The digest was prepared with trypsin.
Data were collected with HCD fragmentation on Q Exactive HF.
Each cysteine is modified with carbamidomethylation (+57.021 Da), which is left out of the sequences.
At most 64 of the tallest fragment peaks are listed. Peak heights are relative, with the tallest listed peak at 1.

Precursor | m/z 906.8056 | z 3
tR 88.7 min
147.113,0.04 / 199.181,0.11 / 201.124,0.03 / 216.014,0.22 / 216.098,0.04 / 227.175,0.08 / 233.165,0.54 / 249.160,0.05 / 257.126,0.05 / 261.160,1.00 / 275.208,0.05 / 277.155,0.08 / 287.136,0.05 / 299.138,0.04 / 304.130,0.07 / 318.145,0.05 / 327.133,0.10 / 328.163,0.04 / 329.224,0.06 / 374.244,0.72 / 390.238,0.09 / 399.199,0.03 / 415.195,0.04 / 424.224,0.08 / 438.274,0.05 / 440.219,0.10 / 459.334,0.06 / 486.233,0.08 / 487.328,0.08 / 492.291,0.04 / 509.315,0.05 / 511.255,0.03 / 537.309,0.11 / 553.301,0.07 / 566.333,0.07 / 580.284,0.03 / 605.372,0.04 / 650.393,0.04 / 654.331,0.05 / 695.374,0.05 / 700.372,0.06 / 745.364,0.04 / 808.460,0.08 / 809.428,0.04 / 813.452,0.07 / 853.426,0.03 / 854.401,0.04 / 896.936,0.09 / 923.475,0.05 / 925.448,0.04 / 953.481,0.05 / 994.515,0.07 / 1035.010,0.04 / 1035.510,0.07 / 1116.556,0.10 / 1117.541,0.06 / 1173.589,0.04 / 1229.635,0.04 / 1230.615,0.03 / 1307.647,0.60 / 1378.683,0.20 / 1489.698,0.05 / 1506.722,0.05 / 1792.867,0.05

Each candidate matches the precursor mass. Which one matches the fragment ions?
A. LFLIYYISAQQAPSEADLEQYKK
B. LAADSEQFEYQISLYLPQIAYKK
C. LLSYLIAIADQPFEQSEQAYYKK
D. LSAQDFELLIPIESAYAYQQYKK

A, which is LFLIYYISAQQAPSEADLEQYKK. b and y ions matched: 24 for A, 4 for B, 4 for C and 6 for D.

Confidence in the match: firm, 99%
Interpreted peaks:
ion	m/z
b2	261.16
b3	374.24
y11	1307.65
a2	233.17
y12	1378.68
internal LI-CO	199.18
internal FLIY	537.31
y19²⁺	1116.56
internal YY	327.13
internal IYY	440.22
y16²⁺	896.94
internal LIY	390.24
internal LI	227.18
y6	808.46
b4	487.33
internal IY	277.16
y8	994.52
b6	813.45
y4	566.33
y18²⁺ 13C	1035.51
internal LIYY	553.30
a4	459.33
y5	695.37
y13-NH3	1489.70
y3	438.27
y11²⁺	654.33
y13	1506.72
y16	1792.87
y2	275.21
y17²⁺	953.48
internal IY-CO	249.16
y7	923.48
internal QQ	257.13
internal SAQ	287.14
internal YY-CO	299.14
y13-NH3²⁺	745.36
internal SAQQ	415.20
y21²⁺	1229.64
y18²⁺	1035.01
b5	650.39
y1	147.11
internal AQQ	328.16
y15²⁺	853.43
internal AQQA	399.20
internal IS	201.12